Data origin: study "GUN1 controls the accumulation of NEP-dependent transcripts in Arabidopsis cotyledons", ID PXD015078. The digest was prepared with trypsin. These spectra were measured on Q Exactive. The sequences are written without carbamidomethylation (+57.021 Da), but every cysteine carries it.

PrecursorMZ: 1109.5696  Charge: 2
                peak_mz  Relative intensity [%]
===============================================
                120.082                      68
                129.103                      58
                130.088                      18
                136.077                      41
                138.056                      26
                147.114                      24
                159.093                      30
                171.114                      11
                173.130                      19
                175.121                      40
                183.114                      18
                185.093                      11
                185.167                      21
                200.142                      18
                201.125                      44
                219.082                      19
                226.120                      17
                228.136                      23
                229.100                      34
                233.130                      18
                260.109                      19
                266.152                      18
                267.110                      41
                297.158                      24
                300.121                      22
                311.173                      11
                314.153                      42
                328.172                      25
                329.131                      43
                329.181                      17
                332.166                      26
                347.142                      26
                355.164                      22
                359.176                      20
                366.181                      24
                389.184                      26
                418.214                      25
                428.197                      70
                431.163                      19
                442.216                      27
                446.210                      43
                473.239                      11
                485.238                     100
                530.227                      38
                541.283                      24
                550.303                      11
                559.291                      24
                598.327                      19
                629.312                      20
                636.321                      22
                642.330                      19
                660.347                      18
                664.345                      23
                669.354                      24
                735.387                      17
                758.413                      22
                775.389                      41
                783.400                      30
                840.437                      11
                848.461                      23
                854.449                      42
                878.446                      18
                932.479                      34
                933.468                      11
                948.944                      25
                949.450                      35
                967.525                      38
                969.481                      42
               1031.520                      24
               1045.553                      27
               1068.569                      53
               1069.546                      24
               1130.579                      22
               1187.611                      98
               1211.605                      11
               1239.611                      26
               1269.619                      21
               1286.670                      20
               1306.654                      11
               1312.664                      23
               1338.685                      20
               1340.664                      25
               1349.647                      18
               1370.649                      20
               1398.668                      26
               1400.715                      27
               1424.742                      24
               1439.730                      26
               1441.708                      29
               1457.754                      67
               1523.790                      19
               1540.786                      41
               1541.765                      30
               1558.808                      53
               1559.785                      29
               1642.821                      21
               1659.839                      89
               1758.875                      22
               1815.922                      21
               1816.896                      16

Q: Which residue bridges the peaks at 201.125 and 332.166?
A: The residue mass of methionine (M) is 131.040, which matches the gap of 131.041.

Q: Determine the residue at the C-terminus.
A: It is threonine (T).

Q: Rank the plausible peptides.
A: ISMAGVTTGNVGYLANAIHEVT
ID confidence: very strong, 99%

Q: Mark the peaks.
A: 136.077 (immonium Y) | 173.130 (a2) | 183.114 (b2-H2O) | 201.125 (b2) | 228.136 (internal AGV) | 260.109 (internal MAG) | 314.153 (b3-H2O) | 329.181 (internal AGVT) | 332.166 (b3) | 347.142 (internal SMAG) | 359.176 (internal MAGV) | 366.181 (internal HEV) | 442.216 (b5-H2O) | 485.238 (y4) | 541.283 (b6-H2O) | 559.291 (b6) | 598.327 (y5) | 642.330 (b7-H2O) | 660.347 (b7) | 669.354 (y6) | 783.400 (y7) | 854.449 (y8) | 967.525 (y9) | 1031.520 (b11) | 1130.579 (y10) | 1187.611 (y11) | 1286.670 (y12) | 1400.715 (y13) | 1439.730 (y14-H2O) | 1457.754 (y14) | 1540.786 (y15-H2O) | 1541.765 (y15-NH3) | 1558.808 (y15) | 1642.821 (y16-NH3) | 1659.839 (y16) | 1758.875 (y17) | 1815.922 (y18)

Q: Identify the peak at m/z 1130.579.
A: That's y10 at m/z 1130.579, in other words the last 10 residues (YLANAIHEVT), charge 1+.